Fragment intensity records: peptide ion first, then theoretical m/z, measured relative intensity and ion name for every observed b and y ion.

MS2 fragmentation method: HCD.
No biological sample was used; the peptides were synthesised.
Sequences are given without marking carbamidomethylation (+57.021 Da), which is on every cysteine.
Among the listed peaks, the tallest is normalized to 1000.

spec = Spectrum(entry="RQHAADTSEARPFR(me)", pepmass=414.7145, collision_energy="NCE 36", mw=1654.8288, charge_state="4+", masses=np.array([189.13, 211.62, 217.13, 247.14, 282.65, 285.17, 295.18, 330.70, 336.20, 340.17, 390.69, 395.22, 422.23, 433.26, 438.74, 489.26, 493.26, 546.78, 564.30, 582.29, 617.81, 679.33]), heights=np.array([350, 640, 100, 280, 70, 520, 40, 620, 40, 170, 20, 70, 1000, 530, 160, 890, 70, 450, 40, 530, 220, 60]), ion=["y1", "b3^2", "y3^2", "b4^2", "b5^2", "b2", "y4^2", "y5^2", "y2", "b6^2", "b7^2", "y6^2", "b3", "y3", "y7^2", "y8^2", "b4", "y9^2", "b5", "y10^2", "y11^2", "b6"])

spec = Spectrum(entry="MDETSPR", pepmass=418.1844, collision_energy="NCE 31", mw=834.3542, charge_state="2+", masses=np.array([175.12, 247.07, 272.17, 359.20, 376.12, 460.25, 589.29, 704.32]), heights=np.array([70, 250, 100, 150, 30, 380, 620, 1000]), ion=["y1", "b2", "y2", "y3", "b3", "y4", "y5", "y6"])

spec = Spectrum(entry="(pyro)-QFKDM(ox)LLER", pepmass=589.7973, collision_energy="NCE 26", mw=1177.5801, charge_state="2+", masses=np.array([175.12, 259.11, 304.16, 387.20, 417.25, 460.75, 502.23, 530.33, 534.28, 649.27, 677.37, 762.35, 792.39, 875.43, 920.49, 1004.48]), heights=np.array([720, 40, 590, 160, 640, 980, 730, 520, 40, 190, 530, 200, 1000, 140, 60, 140]), ion=["y1", "b2", "y2", "b3", "y3", "y7^2", "b4", "y4", "y8^2", "b5", "y5", "b6", "y6", "b7", "y7", "b8"])